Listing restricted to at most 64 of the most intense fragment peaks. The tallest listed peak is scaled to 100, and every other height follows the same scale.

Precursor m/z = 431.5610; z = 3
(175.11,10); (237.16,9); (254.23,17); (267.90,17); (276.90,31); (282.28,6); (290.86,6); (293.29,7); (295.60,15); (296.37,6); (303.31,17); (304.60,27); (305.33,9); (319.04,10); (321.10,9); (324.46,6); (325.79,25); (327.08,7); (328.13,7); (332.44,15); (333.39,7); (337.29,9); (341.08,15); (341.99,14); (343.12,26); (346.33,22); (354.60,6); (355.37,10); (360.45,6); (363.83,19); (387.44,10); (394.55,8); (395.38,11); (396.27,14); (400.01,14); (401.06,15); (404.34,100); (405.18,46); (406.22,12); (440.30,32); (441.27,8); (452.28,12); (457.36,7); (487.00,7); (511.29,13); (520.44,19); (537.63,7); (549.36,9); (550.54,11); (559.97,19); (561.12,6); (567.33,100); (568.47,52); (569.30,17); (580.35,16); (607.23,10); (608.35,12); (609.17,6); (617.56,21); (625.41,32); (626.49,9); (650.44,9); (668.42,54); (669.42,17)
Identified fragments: y1 (175.11), b2 (254.23), b3-H2O (293.29), y2 (303.31), b6++ (363.83), y3 (404.34), b4 (440.30), b4 13C (441.27), y8++ (520.44), y4-H2O (549.36), b9++ or y9-H2O++ (559.97), y4 (567.33), b5 (625.41), b5 13C (626.49), y5 (668.42), y5 13C (669.42)
Candidate: RPGEK(cam)TYTQR
ID confidence: leaning
Next best: RPGE(cam)KTYTQR [doubtful]
The doubt is over which residue is modified.
From protein: Splicing factor, proline- and glutamine-rich (Sfpq, Q8VIJ6) | Observed mass: 1291.661 Da

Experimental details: This sample is of Mus musculus origin. Sample conditions: material: embryonic stem cells; silac mix: empty vector IP (light) vs Tet1 FLAG IP (heavy). Enzymatic digestion was performed using trypsin. Tandem mass spectra were obtained on LTQ Orbitrap Velos by means of CID fragmentation. Fragment tolerance: 0.5 m/z.